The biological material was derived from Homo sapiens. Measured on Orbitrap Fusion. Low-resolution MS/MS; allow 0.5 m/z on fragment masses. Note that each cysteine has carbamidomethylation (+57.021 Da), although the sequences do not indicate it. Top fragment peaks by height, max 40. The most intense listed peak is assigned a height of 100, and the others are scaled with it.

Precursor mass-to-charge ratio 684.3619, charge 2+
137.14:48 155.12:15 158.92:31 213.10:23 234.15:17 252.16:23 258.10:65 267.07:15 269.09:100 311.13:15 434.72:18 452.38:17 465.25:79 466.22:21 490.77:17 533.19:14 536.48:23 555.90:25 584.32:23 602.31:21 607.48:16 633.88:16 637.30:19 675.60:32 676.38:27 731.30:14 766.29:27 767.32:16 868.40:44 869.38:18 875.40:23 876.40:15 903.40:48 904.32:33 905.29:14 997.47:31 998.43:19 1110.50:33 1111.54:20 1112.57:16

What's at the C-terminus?
Residue: lysine (K).

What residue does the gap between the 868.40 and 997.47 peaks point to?
Gap of 129.07 observed, consistent with residue mass 129.04 for glutamate (E).

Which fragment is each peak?
y1 = 155.12, y2 = 269.09, y4 = 465.25, y5 = 602.31, y6 = 731.30, y7 = 868.40, y7²⁺ = 434.72, y8 = 997.47, y9 = 1110.50, y9²⁺ = 555.90, y11²⁺ = 633.88, b2 = 158.92, b3 = 258.10, b6 = 637.30, b7 = 766.29, b8 = 903.40, b8²⁺ = 452.38, b11²⁺ = 607.48, y1-H2O = 137.14, y2-NH3 = 252.16, y5-H2O = 584.32, a8 = 875.40, prec-H2O²⁺ = 675.60, y4 13C = 466.22, b7 13C = 767.32, y7 13C = 869.38, b8 13C = 904.32, y8 13C = 998.43, y9 13C = 1111.54

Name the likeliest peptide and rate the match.
* TGVIEHEHPVNK[Label:13C(6)15N(2)] (99%)